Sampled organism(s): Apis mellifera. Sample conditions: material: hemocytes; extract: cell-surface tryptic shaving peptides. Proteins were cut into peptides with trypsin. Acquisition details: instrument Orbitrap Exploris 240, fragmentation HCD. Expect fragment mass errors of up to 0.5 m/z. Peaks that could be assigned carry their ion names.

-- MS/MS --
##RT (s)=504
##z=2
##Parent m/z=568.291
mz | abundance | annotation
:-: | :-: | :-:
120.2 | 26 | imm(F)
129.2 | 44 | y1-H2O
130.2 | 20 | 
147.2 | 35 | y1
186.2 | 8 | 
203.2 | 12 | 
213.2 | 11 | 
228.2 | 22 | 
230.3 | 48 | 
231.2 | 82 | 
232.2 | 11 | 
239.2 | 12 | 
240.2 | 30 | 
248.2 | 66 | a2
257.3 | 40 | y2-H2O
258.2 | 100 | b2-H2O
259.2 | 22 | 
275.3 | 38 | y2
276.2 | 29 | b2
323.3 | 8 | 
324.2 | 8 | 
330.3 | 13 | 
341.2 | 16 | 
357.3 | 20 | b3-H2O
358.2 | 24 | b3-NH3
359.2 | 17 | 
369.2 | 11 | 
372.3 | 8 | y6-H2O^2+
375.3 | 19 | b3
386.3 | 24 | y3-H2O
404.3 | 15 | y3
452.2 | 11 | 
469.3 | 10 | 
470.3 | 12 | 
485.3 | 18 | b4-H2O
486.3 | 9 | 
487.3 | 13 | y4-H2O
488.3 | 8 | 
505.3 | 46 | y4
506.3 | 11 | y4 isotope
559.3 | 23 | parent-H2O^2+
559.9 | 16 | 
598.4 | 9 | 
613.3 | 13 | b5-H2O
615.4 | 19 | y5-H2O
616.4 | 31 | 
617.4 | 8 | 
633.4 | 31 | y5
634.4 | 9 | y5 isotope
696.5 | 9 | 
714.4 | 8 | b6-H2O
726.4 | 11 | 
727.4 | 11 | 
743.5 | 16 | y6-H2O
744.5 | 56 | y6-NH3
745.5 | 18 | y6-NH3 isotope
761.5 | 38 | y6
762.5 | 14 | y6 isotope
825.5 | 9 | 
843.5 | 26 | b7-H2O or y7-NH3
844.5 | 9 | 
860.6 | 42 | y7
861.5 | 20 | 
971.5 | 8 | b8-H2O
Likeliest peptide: QFVQQTEQK (confidence 99%)
Molecular formula: C49H78N14O17
Calculated monoisotopic mass: 1134.5669 Da
Explained intensity: 63%
Bonds covered: 7 of 8
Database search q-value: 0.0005
Observed mass: 1134.567 Da